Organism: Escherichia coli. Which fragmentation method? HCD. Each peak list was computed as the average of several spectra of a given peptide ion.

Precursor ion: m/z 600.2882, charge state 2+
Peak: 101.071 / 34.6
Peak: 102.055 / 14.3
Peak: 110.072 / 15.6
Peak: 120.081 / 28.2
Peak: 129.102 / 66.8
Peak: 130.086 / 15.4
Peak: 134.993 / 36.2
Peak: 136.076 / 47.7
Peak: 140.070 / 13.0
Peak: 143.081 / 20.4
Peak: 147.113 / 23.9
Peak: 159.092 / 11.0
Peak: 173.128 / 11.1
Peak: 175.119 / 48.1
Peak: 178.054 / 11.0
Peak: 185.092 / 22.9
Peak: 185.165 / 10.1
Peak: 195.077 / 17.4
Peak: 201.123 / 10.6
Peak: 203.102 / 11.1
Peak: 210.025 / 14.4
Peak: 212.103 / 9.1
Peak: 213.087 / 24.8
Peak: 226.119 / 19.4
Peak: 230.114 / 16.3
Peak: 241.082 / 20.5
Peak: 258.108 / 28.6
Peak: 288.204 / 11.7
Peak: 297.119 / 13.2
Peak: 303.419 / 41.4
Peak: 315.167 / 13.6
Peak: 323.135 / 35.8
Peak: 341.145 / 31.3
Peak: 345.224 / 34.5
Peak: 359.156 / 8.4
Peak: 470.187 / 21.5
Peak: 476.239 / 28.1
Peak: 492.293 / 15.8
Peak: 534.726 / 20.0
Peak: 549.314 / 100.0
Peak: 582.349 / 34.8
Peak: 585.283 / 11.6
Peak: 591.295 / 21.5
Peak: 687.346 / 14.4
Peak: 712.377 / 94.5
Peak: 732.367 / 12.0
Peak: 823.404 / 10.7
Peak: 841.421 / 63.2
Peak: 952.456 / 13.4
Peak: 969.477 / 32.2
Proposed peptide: ETQEYGFGLR (prob. 99%)
PTMs: none | Calculated mass: 1198.5619 Da | Bond coverage: 8 of 9 | Residues the ladder does not order: E1-T2
Matched peaks:
mz,ion
101.071,imm(Q)
102.055,a1
120.081,imm(F)
136.076,imm(Y)
175.119,y1
203.102,a2
212.103,int TQ-H2O
213.087,b2-H2O
230.114,int TQ
258.108,int QE
288.204,y2
341.145,b3-H2O
345.224,y3
359.156,b3
470.187,b4-H2O
476.239,y8-H2O++
492.293,y4
549.314,y5
712.377,y6
823.404,y7-H2O
841.421,y7
952.456,y8-NH3
969.477,y8